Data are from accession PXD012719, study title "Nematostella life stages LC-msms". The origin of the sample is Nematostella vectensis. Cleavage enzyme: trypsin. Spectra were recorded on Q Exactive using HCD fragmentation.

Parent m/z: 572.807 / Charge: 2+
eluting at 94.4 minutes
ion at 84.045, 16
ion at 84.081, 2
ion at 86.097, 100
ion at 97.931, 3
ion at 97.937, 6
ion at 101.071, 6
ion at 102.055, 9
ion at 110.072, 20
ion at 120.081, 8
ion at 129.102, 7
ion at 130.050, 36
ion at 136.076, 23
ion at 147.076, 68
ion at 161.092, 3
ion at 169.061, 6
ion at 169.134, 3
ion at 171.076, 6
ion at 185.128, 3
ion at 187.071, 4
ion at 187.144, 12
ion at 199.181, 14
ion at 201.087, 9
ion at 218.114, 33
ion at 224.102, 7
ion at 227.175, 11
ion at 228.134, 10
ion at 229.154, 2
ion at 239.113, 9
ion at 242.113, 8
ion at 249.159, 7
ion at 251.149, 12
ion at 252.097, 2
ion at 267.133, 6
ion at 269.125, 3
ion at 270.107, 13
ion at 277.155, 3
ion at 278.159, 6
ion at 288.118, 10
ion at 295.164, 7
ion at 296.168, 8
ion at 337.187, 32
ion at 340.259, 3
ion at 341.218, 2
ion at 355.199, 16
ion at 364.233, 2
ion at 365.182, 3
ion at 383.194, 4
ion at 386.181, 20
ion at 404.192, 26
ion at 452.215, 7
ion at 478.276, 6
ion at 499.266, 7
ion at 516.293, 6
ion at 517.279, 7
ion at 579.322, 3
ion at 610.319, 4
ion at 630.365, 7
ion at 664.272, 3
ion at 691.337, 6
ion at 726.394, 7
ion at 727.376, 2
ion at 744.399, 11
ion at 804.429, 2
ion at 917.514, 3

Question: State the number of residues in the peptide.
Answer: It contains 10 residues.

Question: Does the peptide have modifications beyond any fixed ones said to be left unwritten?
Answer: No, none to report.

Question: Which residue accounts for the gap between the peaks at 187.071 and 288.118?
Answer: The observed gap, 101.047, agrees with the residue mass of threonine (T), 101.048.

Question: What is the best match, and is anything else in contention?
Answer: EGTINLIHTF
Confidence in the match: 0.90

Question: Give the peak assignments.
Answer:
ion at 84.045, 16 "imm(E-H2O)"
ion at 84.081, 2 "unknown"
ion at 86.097, 100 "imm(L/I)"
ion at 97.931, 3 "unknown"
ion at 97.937, 6 "unknown"
ion at 101.071, 6 "unknown"
ion at 102.055, 9 "a1"
ion at 110.072, 20 "imm(H)"
ion at 120.081, 8 "imm(F)"
ion at 129.102, 7 "unknown"
ion at 130.050, 36 "unknown"
ion at 136.076, 23 "unknown"
ion at 147.076, 68 "unknown"
ion at 161.092, 3 "unknown"
ion at 169.061, 6 "b2-H2O"
ion at 169.134, 3 "unknown"
ion at 171.076, 6 "unknown"
ion at 185.128, 3 "unknown"
ion at 187.071, 4 "b2"
ion at 187.144, 12 "unknown"
ion at 199.181, 14 "unknown"
ion at 201.087, 9 "unknown"
ion at 218.114, 33 "unknown"
ion at 224.102, 7 "unknown"
ion at 227.175, 11 "unknown"
ion at 228.134, 10 "unknown"
ion at 229.154, 2 "unknown"
ion at 239.113, 9 "unknown"
ion at 242.113, 8 "unknown"
ion at 249.159, 7 "unknown"
ion at 251.149, 12 "unknown"
ion at 252.097, 2 "unknown"
ion at 267.133, 6 "y2"
ion at 269.125, 3 "unknown"
ion at 270.107, 13 "b3-H2O"
ion at 277.155, 3 "unknown"
ion at 278.159, 6 "unknown"
ion at 288.118, 10 "b3"
ion at 295.164, 7 "unknown"
ion at 296.168, 8 "unknown"
ion at 337.187, 32 "unknown"
ion at 340.259, 3 "unknown"
ion at 341.218, 2 "int(INL)"
ion at 355.199, 16 "unknown"
ion at 364.233, 2 "int(LIH)"
ion at 365.182, 3 "unknown"
ion at 383.194, 4 "b4-H2O"
ion at 386.181, 20 "y3-H2O"
ion at 404.192, 26 "y3"
ion at 452.215, 7 "unknown"
ion at 478.276, 6 "int(NLIH)"
ion at 499.266, 7 "y4-H2O"
ion at 516.293, 6 "unknown"
ion at 517.279, 7 "y4"
ion at 579.322, 3 "unknown"
ion at 610.319, 4 "b6-H2O"
ion at 630.365, 7 "y5"
ion at 664.272, 3 "unknown"
ion at 691.337, 6 "unknown"
ion at 726.394, 7 "y6-H2O"
ion at 727.376, 2 "y6-NH3"
ion at 744.399, 11 "y6"
ion at 804.429, 2 "unknown"
ion at 917.514, 3 "unknown"